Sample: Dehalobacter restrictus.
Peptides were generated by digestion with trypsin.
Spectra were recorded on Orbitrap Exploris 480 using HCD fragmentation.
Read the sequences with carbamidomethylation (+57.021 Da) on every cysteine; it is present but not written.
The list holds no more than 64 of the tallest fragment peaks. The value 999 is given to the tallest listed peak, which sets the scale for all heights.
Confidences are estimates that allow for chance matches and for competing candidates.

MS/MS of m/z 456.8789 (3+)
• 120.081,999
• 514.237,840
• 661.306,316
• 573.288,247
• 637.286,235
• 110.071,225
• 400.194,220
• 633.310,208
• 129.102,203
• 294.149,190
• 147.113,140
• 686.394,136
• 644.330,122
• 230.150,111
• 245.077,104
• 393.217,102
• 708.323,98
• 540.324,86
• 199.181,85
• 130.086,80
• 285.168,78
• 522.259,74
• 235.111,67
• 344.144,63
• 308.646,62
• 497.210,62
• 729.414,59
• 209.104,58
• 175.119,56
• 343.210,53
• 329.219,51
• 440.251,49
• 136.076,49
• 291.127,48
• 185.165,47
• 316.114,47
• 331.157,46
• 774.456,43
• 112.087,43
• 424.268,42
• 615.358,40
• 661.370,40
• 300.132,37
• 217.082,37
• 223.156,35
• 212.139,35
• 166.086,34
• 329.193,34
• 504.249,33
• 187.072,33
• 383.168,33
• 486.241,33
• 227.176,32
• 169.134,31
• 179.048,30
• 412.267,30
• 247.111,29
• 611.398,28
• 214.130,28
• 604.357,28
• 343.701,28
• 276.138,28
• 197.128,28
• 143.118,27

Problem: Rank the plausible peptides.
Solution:
* RQDNFADEVM(+15.99)K - 99%

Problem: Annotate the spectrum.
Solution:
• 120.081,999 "Imm-F"
• 514.237,840 "b4"
• 661.306,316 "b5"
• 573.288,247 "y5-CH4SO"
• 637.286,235 "y5"
• 110.071,225 "none"
• 400.194,220 "b3"
• 633.310,208 "a5"
• 129.102,203 "y1-H2O"
• 294.149,190 "y2"
• 147.113,140 "y1"
• 686.394,136 "none"
• 644.330,122 "none"
• 230.150,111 "y2-CH4SO"
• 245.077,104 "internal-DE"
• 393.217,102 "y3"
• 708.323,98 "y6"
• 540.324,86 "none"
• 199.181,85 "none"
• 130.086,80 "y1-NH3"
• 285.168,78 "b2"
• 522.259,74 "y4"
• 235.111,67 "none"
• 344.144,63 "internal-DEV"
• 308.646,62 "none"
• 497.210,62 "b4-NH3"
• 729.414,59 "none"
• 209.104,58 "none"
• 175.119,56 "none"
• 343.210,53 "none"
• 329.219,51 "y3-CH4SO"
• 440.251,49 "none"
• 136.076,49 "none"
• 291.127,48 "none"
• 185.165,47 "none"
• 316.114,47 "internal-ADE"
• 331.157,46 "b5^2"
• 774.456,43 "none"
• 112.087,43 "Imm-R-NH3"
• 424.268,42 "none"
• 615.358,40 "none"
• 661.370,40 "none"
• 300.132,37 "none"
• 217.082,37 "internal-DE-CO"
• 223.156,35 "none"
• 212.139,35 "none"
• 166.086,34 "none"
• 329.193,34 "none"
• 504.249,33 "y4-H2O"
• 187.072,33 "internal-AD"
• 383.168,33 "b3-NH3"
• 486.241,33 "a4"
• 227.176,32 "none"
• 169.134,31 "none"
• 179.048,30 "none"
• 412.267,30 "none"
• 247.111,29 "internal-VM(+15.99)"
• 611.398,28 "none"
• 214.130,28 "none"
• 604.357,28 "none"
• 343.701,28 "none"
• 276.138,28 "y2-H2O"
• 197.128,28 "none"
• 143.118,27 "none"

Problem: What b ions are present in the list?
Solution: b2, b3, b4 and b5.